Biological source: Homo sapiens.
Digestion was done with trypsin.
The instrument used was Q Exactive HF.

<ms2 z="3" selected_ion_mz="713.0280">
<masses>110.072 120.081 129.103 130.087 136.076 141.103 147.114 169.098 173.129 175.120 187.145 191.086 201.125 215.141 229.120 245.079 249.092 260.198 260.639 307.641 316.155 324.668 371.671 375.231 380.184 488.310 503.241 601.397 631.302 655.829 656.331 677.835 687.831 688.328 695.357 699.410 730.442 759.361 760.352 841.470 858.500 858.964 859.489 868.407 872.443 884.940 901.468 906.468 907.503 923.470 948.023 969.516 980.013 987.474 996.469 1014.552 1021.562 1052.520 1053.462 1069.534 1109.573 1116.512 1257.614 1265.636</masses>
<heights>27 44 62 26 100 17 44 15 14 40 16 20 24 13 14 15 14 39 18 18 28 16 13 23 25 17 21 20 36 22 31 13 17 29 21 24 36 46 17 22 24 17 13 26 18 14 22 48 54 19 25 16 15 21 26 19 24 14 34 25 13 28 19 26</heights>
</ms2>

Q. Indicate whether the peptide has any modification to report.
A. Yes, modified as follows: oxidation on M3.

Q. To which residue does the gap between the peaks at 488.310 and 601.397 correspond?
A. The spacing of 113.087 matches leucine or isoleucine (L/I), whose residue mass is 113.084.

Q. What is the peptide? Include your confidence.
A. ARM[+15.9949]QQQLDEYQELLDIK, probability 99%

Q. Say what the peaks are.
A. y1 = 147.11; y2 = 260.20; y3 = 375.23; y4 = 488.31; y5 = 601.40; y6 = 730.44; y7 = 858.50; y8 = 1021.56; y10 = 1265.64; b4 = 503.24; b5 = 631.30; b5^2+ = 316.16; b6 = 759.36; b6^2+ = 380.18; b7 = 872.44; b8 = 987.47; b9 = 1116.51; y1-H2O = 129.10; y1-NH3 = 130.09; y7-NH3 = 841.47; b5-NH3^2+ = 307.64; b6-CH4SO = 695.36; b6-NH3^2+ = 371.67; b8-CH4SO = 923.47; b9-CH4SO = 1052.52; internal LD-CO = 201.13; internal LD = 229.12; internal DE = 245.08; Imm-Y = 136.08

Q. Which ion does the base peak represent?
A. The peak at m/z 136.076 comes from Imm-Y, that is, the immonium ion of tyrosine.

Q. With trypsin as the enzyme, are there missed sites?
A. Missed cleavage count: 1; located after R2.

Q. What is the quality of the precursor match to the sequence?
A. m/z (calc) = 713.0246; error = +4.7 ppm.

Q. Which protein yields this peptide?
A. Prelamin-A/C (LMNA, P02545), residues 350 to 366.